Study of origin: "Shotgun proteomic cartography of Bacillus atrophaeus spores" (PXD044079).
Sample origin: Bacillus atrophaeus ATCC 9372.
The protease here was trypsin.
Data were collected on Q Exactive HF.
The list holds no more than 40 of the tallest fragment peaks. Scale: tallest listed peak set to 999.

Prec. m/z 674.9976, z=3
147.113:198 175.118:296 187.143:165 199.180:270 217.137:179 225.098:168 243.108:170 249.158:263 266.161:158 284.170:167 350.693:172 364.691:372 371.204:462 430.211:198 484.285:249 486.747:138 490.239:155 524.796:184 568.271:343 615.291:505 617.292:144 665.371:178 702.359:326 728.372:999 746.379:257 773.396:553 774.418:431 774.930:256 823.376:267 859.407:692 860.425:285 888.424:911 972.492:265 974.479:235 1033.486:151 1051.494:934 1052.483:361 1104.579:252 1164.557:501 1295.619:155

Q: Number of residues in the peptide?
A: Its length is 18 residues.

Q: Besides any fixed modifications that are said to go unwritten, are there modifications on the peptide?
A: Yes, list oxidation on M1.

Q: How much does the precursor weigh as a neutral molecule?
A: 2021.971 Da; that is (m/z − 1.00728) times 3.

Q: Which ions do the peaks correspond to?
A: y1 = 147.11 | y2 = 284.17 | y3 = 371.20 | y4 = 484.29 | y6 = 702.36 | y7 = 773.40 | y8 = 888.42 | y9 = 1051.49 | y10 = 1164.56 | y11 = 1295.62 | b6 = 615.29 | b7 = 728.37 | b7++ = 364.69 | b8 = 859.41 | b8++ = 430.21 | b9 = 972.49 | b9++ = 486.75 | y2-H2O = 266.16 | y9-H2O = 1033.49 | b11-NH3++ = 617.29 | internal SH = 225.10

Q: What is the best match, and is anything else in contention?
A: M[+15.9949]GKGPQIMLYDASMISHK
Confidence: confident, 99%

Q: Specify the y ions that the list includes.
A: y1, y2, y3, y4, y6, y7, y8, y9, y10 and y11.

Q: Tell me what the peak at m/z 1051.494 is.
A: Peak m/z 1051.494 -> y9: the last 9 residues (YDASMISHK), charge 1+.

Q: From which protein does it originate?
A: YsdC (BATR1942_12190, A0ABN3ZCD1), residues 256 to 273.

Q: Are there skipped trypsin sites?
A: 1, C-terminal to K3.